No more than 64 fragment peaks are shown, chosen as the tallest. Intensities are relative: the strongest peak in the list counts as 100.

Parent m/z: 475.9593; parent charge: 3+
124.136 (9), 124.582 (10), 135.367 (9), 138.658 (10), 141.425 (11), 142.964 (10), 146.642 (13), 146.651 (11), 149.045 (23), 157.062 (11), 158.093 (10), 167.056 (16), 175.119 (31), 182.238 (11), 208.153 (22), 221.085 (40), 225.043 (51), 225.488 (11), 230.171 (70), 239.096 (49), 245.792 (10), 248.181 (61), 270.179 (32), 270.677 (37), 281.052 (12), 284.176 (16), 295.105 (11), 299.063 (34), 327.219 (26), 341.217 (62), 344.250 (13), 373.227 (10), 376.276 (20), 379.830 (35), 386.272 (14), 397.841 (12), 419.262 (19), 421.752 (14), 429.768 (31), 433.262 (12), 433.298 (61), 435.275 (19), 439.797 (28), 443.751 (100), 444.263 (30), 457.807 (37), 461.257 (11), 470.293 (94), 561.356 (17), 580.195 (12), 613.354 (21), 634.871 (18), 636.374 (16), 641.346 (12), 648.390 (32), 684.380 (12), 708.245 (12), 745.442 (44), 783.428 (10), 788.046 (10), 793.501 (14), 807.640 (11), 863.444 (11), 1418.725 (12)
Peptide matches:
- (tmt)-RTPPPSQGK(tmt) 99%
Molecular formula: C57[13C]8H110N16[15N]2O17 | Intensity explained: 30% | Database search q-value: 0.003 | Protein match: Myelin basic protein (Mbp, P04370) | Measured neutral mass: 1424.856 Da | Stretches of unproven order: T2-P3
Peak labels: y1+ at 376.276, y2+ at 433.298, y3+ at 561.356, y4+ at 648.390, y5+ at 745.442, y5++ at 373.227, y6++ at 421.752, b1+ at 386.272, b4++ at 341.217, b6++ at 433.262, b2-NH3+ at 470.293, b3-NH3++ at 284.176, cleaved tag at 230.171

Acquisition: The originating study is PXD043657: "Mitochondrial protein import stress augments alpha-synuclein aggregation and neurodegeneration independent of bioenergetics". The sample was taken from Mus musculus. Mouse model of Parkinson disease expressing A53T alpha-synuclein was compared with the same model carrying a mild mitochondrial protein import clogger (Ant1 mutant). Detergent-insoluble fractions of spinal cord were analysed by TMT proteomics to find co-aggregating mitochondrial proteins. The sample: material: spinal cord, Triton X-100 insoluble fraction; extract: 0.5% Triton X-100 insoluble fraction. enzyme=trypsin. The mass spectrometer was Orbitrap Fusion Lumos.